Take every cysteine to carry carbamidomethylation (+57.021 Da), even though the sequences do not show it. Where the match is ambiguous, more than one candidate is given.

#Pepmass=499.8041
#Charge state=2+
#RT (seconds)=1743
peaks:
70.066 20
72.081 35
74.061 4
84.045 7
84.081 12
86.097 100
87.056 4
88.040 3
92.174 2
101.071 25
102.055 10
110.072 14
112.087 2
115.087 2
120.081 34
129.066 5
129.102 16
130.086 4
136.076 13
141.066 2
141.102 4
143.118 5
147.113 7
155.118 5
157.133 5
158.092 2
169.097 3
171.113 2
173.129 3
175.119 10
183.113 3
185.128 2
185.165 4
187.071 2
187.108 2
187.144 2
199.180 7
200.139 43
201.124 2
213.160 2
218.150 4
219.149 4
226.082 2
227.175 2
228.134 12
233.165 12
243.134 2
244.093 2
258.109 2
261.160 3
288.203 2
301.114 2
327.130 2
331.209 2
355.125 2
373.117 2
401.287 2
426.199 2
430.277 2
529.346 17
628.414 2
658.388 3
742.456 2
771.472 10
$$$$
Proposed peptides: {"NIALQQLAK": "medium, 80%"}
What each peak is: 84.045 imm(Q-NH3); 84.081 imm(K-NH3); 86.097 imm(L/I); 87.056 a1; 101.071 imm(Q); 129.102 y1-H2O; 130.086 y1-NH3; 147.113 y1; 200.139 a2; 201.124 y2-NH3; 218.150 y2; 228.134 b2; 771.472 y7

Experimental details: The specimen is from Aliivibrio salmonicida LFI1238. Experimental condition: strain: LFI1238; medium: minimal medium with 1% beta-chitin as sole carbon source; time: mid-exponential phase. The peptides result from digestion with trypsin. Instrument and fragmentation method: Q Exactive, HCD.